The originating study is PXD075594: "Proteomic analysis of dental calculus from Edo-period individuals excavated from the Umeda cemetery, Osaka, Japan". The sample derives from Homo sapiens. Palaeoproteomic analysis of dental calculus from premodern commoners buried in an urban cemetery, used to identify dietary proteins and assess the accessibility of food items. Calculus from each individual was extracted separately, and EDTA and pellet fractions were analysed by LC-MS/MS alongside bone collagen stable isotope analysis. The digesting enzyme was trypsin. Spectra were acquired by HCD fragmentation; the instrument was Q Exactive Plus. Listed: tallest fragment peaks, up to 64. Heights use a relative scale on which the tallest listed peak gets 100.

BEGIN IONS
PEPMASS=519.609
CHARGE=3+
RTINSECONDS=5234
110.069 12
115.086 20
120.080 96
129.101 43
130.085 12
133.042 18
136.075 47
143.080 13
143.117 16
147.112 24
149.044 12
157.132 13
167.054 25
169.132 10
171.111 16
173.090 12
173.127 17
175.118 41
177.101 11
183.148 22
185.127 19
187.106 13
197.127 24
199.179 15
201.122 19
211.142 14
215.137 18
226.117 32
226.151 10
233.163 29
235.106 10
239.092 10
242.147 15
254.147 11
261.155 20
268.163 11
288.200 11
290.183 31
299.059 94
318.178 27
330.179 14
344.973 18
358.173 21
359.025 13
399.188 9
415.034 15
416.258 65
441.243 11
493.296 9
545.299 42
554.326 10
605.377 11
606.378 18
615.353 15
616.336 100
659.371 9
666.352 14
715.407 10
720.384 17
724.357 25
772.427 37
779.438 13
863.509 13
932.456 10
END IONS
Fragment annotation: y1 (175.118); y2 (288.200); y4 (416.258); y5 (545.299); y6 (616.336); y7 (715.407); y8 (772.427); y9 (932.456); b2 (143.080); b5 (441.243); b6 (554.326); a2 (115.086); int(GAL) (242.147); imm. C(cam) (133.042)
Peptide matches:
- AAQGLLAC[+57.0215]GVAQ[+0.9840]GALR, probability 0.99
PTMs: carbamidomethylation on C8 and deamidation on Q12
Elemental formula: C65H113N21O21S
Theoretical neutral mass: 1555.8141 Da
Share of listed intensity explained: 28%
Bonds covered: 11 of 15
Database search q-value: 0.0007
Protein: Peptidoglycan recognition protein 1 (PGLYRP1, O75594)
Species: Homo sapiens
Measured neutral mass: 1555.805 Da
Order taken from the database: Q3-L5, G13-A14